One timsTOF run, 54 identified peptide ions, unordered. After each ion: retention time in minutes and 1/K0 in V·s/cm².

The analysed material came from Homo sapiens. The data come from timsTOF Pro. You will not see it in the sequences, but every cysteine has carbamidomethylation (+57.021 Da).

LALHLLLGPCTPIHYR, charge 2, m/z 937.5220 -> 1/K0 1.201, RT 68.0 min
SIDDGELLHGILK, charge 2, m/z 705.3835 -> 1/K0 1.042, RT 67.5 min
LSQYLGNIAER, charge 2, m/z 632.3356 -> 1/K0 0.958, RT 46.6 min
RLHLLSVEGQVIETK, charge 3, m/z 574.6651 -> 1/K0 0.839, RT 49.7 min
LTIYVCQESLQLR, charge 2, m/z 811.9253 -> 1/K0 1.061, RT 70.0 min
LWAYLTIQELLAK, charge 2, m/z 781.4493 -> 1/K0 1.096, RT 102.3 min
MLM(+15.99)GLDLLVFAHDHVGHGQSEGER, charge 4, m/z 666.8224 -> 1/K0 0.962, RT 70.1 min
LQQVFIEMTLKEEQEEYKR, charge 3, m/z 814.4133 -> 1/K0 1.038, RT 62.2 min
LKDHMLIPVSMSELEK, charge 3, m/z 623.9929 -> 1/K0 0.862, RT 61.6 min
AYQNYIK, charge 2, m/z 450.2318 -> 1/K0 0.814, RT 28.0 min
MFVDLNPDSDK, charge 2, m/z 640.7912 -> 1/K0 0.947, RT 55.2 min
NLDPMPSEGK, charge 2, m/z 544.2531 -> 1/K0 0.825, RT 33.4 min
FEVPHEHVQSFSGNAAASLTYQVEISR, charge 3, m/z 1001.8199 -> 1/K0 1.042, RT 66.1 min
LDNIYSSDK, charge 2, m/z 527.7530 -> 1/K0 0.856, RT 28.3 min
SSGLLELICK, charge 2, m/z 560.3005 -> 1/K0 0.863, RT 70.0 min
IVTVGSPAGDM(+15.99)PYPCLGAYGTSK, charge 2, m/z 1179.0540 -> 1/K0 1.304, RT 63.4 min
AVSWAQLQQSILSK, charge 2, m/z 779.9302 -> 1/K0 1.050, RT 77.2 min
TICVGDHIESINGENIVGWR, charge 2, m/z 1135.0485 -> 1/K0 1.244, RT 68.4 min
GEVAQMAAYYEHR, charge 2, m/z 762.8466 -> 1/K0 1.032, RT 41.9 min
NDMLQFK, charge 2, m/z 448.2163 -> 1/K0 0.795, RT 42.5 min
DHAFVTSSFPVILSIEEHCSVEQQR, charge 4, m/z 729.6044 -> 1/K0 0.946, RT 81.2 min
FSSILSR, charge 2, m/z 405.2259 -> 1/K0 0.768, RT 39.3 min
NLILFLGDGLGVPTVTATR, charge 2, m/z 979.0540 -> 1/K0 1.176, RT 101.2 min
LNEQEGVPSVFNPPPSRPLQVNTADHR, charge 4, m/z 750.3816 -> 1/K0 0.989, RT 57.5 min
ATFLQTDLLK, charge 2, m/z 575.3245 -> 1/K0 0.933, RT 66.4 min
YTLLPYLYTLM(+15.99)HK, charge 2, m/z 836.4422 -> 1/K0 1.154, RT 78.1 min
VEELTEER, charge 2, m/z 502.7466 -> 1/K0 0.845, RT 31.9 min
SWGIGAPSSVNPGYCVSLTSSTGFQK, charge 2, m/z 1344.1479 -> 1/K0 1.344, RT 77.2 min
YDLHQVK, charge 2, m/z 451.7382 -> 1/K0 0.817, RT 21.9 min
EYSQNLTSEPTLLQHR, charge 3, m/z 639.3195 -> 1/K0 0.918, RT 48.3 min
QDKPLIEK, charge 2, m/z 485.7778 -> 1/K0 0.865, RT 15.7 min
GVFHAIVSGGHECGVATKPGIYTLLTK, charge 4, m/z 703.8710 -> 1/K0 0.989, RT 61.8 min
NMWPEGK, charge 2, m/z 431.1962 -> 1/K0 0.782, RT 32.0 min
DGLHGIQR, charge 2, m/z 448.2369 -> 1/K0 0.783, RT 18.8 min
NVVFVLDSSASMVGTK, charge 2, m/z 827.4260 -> 1/K0 1.159, RT 72.2 min
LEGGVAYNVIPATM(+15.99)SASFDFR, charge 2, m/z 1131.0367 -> 1/K0 1.237, RT 79.7 min
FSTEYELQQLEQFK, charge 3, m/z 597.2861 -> 1/K0 0.867, RT 77.3 min
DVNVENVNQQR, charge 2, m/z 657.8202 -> 1/K0 0.919, RT 29.2 min
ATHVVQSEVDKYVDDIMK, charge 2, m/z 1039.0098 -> 1/K0 1.123, RT 61.5 min
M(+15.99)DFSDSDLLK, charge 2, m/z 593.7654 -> 1/K0 0.918, RT 51.7 min
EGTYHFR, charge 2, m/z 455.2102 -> 1/K0 0.811, RT 17.3 min
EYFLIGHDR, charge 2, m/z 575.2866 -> 1/K0 0.910, RT 43.1 min
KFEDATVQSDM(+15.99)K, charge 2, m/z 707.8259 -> 1/K0 0.972, RT 20.6 min
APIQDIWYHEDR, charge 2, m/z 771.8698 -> 1/K0 1.023, RT 51.2 min
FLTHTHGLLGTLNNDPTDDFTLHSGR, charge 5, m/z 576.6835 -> 1/K0 0.885, RT 62.8 min
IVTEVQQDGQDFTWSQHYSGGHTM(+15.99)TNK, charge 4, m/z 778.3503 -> 1/K0 0.952, RT 46.3 min
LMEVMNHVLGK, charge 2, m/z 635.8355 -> 1/K0 0.959, RT 53.4 min
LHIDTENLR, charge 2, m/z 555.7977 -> 1/K0 0.893, RT 35.6 min
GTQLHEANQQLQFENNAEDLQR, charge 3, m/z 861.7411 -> 1/K0 0.971, RT 46.6 min
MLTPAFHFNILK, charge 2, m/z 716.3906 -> 1/K0 1.023, RT 74.2 min
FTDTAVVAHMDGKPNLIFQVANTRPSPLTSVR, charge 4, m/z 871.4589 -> 1/K0 1.087, RT 74.2 min
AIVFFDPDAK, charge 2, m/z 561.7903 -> 1/K0 0.890, RT 65.2 min
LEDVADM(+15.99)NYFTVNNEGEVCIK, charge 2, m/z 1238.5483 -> 1/K0 1.271, RT 71.6 min
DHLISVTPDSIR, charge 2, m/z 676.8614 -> 1/K0 0.964, RT 48.8 min